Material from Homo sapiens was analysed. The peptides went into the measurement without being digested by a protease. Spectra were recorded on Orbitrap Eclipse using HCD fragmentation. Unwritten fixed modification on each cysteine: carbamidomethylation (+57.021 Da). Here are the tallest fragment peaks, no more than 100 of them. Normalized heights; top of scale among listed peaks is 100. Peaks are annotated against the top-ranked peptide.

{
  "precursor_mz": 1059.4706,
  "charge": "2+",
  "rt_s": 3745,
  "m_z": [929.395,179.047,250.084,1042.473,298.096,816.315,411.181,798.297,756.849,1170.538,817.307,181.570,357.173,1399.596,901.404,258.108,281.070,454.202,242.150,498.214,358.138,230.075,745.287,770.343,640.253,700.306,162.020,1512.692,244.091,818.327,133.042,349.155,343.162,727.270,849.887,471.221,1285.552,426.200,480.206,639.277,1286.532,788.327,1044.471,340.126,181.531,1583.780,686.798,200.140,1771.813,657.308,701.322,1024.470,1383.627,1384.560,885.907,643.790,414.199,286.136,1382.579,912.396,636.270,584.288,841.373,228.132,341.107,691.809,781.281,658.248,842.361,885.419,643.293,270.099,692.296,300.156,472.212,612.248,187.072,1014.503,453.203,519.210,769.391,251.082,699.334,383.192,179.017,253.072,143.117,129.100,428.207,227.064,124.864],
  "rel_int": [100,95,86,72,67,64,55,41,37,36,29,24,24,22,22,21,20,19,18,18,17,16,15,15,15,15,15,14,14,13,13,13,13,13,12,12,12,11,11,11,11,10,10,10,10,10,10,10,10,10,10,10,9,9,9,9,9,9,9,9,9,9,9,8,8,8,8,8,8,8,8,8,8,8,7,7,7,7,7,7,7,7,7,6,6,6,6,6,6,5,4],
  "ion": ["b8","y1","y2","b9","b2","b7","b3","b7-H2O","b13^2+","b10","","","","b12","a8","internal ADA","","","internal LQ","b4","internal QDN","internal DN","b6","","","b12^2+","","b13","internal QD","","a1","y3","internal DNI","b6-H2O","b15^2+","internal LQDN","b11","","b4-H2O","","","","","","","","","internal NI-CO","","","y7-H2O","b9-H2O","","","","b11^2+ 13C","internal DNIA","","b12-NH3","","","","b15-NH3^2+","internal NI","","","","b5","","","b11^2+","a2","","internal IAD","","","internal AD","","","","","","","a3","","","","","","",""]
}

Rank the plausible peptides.
CHLSCSALLQDNIADAVAC
Estimated confidence: 99%

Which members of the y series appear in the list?
y1, y2 and y3.

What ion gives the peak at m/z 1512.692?
The peak at m/z 1512.692 belongs to b13, i.e. the first 13 residues (CHLSCSALLQDNI), charge 1+.